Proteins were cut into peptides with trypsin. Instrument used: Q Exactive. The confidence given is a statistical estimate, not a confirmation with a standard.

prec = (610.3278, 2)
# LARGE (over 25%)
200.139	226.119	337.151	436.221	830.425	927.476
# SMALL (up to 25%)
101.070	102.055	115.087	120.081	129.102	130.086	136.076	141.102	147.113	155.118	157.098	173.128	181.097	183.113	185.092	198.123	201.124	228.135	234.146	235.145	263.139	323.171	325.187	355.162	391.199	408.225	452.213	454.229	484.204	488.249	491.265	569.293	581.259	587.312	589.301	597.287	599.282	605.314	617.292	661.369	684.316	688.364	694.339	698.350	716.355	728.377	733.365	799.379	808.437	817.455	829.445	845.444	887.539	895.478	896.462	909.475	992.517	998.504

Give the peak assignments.
147.113 y1+ +K, 491.265 y4+ +C(+57.02)LA, 661.369 y6+ +AV, 808.437 y7+ +F, 895.478 y8+ +S, 992.517 y9+ +P, 228.135 b2+ +NL, 325.187 b3+ +P, 129.102 y1-H2O+, 130.086 y1-NH3+, 201.124 y2-NH3+, 488.249 y9-NH3++, 200.139 a2+, 120.081 immonium F

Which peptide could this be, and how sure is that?
- NLPSFAVC(+57.02)LAK | very high, 99%

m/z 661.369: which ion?
Ion y6+ is the peak at m/z 661.369: the last 6 residues (AVCLAK), charge 1+.